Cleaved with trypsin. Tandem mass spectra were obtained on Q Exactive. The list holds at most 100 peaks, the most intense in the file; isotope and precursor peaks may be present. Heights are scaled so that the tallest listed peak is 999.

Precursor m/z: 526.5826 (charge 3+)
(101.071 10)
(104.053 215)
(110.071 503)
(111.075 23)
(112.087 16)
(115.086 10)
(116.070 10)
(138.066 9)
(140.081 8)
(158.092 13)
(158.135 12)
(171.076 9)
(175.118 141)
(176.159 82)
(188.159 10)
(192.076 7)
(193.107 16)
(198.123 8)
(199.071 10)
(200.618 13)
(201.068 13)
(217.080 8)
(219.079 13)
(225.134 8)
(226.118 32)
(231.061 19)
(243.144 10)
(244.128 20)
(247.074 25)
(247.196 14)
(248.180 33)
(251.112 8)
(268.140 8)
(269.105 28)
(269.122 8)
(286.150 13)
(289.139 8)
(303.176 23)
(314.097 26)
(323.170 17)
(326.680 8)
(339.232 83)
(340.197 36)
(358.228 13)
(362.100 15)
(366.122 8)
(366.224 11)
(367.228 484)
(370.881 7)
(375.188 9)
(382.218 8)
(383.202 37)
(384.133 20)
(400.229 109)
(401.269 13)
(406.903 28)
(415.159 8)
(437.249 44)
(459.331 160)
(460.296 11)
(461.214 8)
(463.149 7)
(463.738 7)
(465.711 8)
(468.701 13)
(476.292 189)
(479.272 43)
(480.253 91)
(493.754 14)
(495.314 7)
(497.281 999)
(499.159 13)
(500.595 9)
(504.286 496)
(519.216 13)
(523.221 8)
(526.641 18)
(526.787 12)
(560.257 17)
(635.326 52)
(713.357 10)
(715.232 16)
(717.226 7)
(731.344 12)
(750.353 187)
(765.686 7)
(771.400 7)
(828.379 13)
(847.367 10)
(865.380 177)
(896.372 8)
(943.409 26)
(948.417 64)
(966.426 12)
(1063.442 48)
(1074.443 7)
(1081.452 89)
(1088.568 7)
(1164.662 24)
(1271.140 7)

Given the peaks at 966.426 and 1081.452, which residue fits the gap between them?
The observed gap, 115.026, agrees with the residue mass of aspartate (D), 115.027.

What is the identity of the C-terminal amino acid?
The residue is arginine (R).

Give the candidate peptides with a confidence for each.
(tmt)-HHMDDTDPPQR [near certain]

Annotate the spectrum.
497.281: y4, 110.071: imm. H, 504.286: b2, 367.228: b1, 104.053: imm. M, 476.292: a2, 750.353: b4, 865.380: b5, 175.118: y1, 400.229: y3, 480.253: y4-17, 1081.452: b7, 339.232: a1, 948.417: b6-18, 635.326: b3, 1063.442: b7-18, 479.272: y4-18, 383.202: y3-17, 226.118: int. PQ, 269.105: int. HM, 943.409: y8, 247.074: int. MD, 303.176: y2, 111.075: imm. H+i, 384.133: int. HMD, 231.061: int. DD, 323.170: int. PPQ, 112.087: imm. R-17, 362.100: int. MDD, 158.092: y1-17, 828.379: y7, 200.618: y3(2+), 499.159: int. HMDD, 286.150: y2-17, 219.079: int. MD-28, 966.426: b6, 101.071: imm. Q, 199.071: int. DT-18, 847.367: b5-18, 713.357: y6, 382.218: y3-18, 198.123: int. PQ-28, 217.080: int. DT, 1074.443: y9, 463.149: int. MDDT

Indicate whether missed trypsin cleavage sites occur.
Count: 0.

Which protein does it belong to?
Ubiquitin-like domain-containing protein (NEMVEDRAFT_v1g193641, A7SUE6), residues 310 to 320.

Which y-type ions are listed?
y1, y2, y3, y4, y6, y7, y8 and y9.